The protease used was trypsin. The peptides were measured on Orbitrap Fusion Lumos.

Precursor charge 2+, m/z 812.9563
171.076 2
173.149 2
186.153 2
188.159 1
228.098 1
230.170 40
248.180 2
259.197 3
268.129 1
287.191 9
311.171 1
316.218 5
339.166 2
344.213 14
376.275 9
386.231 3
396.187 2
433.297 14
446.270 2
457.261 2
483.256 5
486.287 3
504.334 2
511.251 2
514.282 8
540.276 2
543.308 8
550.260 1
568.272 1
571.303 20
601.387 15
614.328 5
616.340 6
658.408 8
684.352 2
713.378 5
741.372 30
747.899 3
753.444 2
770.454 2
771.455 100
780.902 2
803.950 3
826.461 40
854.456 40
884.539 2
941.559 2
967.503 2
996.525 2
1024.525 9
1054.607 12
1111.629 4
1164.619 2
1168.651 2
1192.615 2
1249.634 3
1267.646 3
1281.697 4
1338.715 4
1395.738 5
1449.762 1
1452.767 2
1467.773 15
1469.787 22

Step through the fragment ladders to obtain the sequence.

Precursor at m/z 812.9563 and 2+, hence neutral mass 1623.898 Da.

Reading from the C-terminal end, the y series starts at water plus a proton (19.018):
y1 376.275: +357.257 = K(+229.16)
y2 433.297: +57.022 = G
y3 504.334: +71.037 = A
y4 601.387: +97.053 = P
y5 658.408: +57.021 = G
y6 771.455: +113.047 = P(+15.99)
y7 884.539: +113.084 = L/I
y8 941.559: +57.020 = G
y9 1054.607: +113.048 = P(+15.99)
y10 1111.629: +57.022 = G
y11 1168.651: +57.022 = G
y12 1281.697: +113.046 = P(+15.99)
y13 1338.715: +57.018 = G
Step from the final y ion to the whole peptide (MH+): 286.19 = G with the terminal +229.16

b ions, from the N-terminus, starting at a proton (1.007):
b1 287.191: +286.184 = G with the terminal +229.16
b2 344.213: +57.022 = G
b3 457.261: +113.048 = P(+15.99)
b4 514.282: +57.021 = G
b5 571.303: +57.021 = G
b6 684.352: +113.049 = P(+15.99)
b7 741.372: +57.020 = G
b8 854.456: +113.084 = L/I
b9 967.503: +113.047 = P(+15.99)
b10 1024.525: +57.022 = G
b12 1192.615: +168.090 = perhaps A + P (order unknown)
b13 1249.634: +57.019 = G
From the last b ion to the whole peptide (MH+ - H2O): 357.26 = K(+229.16)

The matched peptide is [+229.1629]-GGP[+15.9949]GGP[+15.9949]GLP[+15.9949]GPAGK[+229.1629], calculated mass 1623.899 Da. Caveat: nothing in these steps tells L from I.

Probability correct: 90%
Annotation: 171.076 int GP[+15.9949]; 228.098 int GP[+15.9949]G; 230.170 tag ion; 259.197 a1; 268.129 int P[+15.9949]GP; 287.191 b1; 316.218 a2; 339.166 int P[+15.9949]GPA; 344.213 b2; 376.275 y1; 396.187 int P[+15.9949]GPAG; 433.297 y2; 457.261 b3; 486.287 a4; 504.334 y3; 511.251 int P[+15.9949]GGP[+15.9949]GL; 514.282 b4; 543.308 a5; 571.303 b5; 601.387 y4; 658.408 y5; 684.352 b6; 713.378 a7; 741.372 b7; 771.455 y6; 803.950 precursor-18(2+); 826.461 a8; 854.456 b8; 884.539 y7; 941.559 y8; 967.503 b9; 996.525 a10; 1024.525 b10; 1054.607 y9; 1111.629 y10; 1164.619 a12; 1168.651 y11; 1192.615 b12; 1249.634 b13; 1281.697 y12; 1338.715 y13